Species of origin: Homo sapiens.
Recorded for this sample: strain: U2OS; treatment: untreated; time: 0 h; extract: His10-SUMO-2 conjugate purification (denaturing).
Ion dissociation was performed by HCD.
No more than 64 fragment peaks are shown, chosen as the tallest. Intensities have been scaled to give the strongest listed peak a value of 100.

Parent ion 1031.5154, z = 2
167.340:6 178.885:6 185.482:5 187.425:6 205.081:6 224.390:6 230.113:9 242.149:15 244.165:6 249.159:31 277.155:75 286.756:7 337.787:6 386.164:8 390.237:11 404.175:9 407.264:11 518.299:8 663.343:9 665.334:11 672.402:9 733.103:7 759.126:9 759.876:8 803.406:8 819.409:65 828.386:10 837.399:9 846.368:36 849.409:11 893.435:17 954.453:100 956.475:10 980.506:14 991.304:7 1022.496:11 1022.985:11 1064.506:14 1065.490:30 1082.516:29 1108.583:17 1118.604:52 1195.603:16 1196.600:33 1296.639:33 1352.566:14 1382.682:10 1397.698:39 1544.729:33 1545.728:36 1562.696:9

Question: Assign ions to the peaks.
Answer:
205.08  y(2)
954.45  y(9)
1082.52  y(10)
1195.60  y(11)
1296.64  y(12)
1397.70  y(13)
1544.73  y(14)
893.44  y(16)^2
277.16  b(2)
390.24  b(3)
518.30  b(4)
665.33  b(5)
980.51  b(8)
1108.58  b(9)
1064.51  y(10)-H2O
1065.49  y(10)-NH3
828.39  y(15)-NH3^2
849.41  b(7)-H2O
663.34  b(11)-NH3^2
956.48  b(17)-NH3^2
249.16  a(2)
1022.50  p-H2O^2
1022.99  p-NH3^2
242.15  int(LQ)
1545.73  y(14) 13C

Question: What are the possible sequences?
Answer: IYLQM[+15.9949]TTLQPHLSLDSAD (prob. 0.99)

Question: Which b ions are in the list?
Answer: b2, b3, b4, b5, b8 and b9.

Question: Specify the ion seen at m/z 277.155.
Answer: m/z: 277.155 | Ion: b(2) | Description: the first 2 residues (IY), charge 1+

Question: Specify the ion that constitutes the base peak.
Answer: The peak at m/z 954.453 comes from y(9), that is, the last 9 residues (PHLSLDSAD), charge 1+.